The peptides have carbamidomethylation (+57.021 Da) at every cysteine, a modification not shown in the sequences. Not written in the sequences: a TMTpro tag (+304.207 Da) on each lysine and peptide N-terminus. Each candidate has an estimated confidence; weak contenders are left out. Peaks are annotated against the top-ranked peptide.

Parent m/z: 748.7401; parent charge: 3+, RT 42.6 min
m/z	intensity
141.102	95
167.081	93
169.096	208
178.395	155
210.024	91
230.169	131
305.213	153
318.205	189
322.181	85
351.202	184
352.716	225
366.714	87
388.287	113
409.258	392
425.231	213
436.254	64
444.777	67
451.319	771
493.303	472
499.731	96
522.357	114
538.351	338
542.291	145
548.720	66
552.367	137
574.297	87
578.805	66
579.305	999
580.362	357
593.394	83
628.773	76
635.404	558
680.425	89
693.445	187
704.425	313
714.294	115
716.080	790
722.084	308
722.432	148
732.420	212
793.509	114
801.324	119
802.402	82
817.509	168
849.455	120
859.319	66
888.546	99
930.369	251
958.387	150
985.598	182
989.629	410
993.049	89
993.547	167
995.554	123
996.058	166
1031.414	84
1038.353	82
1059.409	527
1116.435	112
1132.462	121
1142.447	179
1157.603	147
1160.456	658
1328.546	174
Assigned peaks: 451.319 is y1 | 552.367 is y2 | 680.425 is y3 | 793.509 is y4 | 989.629 is y6 | 849.455 is b4 | 425.231 is b4²⁺ | 1157.603 is b7-H3PO4 | 579.305 is b7-H3PO4²⁺ | 716.080 is prec-H3PO4³⁺ | 305.213 is intact tag
Proposed sequence: ICRDPQT[Phospho]PVLQTK
Estimated probability: 99%
PTMs: phosphorylation on T7
Molecular formula: C82[13C]14H165N22[15N]4O30PS
Mass error: -0.4 ppm
Explained intensity: 29%
Source protein: Targeting protein for Xklp2 (TPX2, Q9ULW0)
Taxon: Homo sapiens
Precursor neutral mass: 2243.198 Da
Order taken from the database: I1-D4, P5-T7, P8-V9

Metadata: Origin (species): Homo sapiens. Conditions of this sample: extract: phosphopeptide enrichment (Fe-NTA). The digest was prepared with trypsin. The mass spectrometer used was Orbitrap Fusion Lumos, with HCD as the fragmentation method.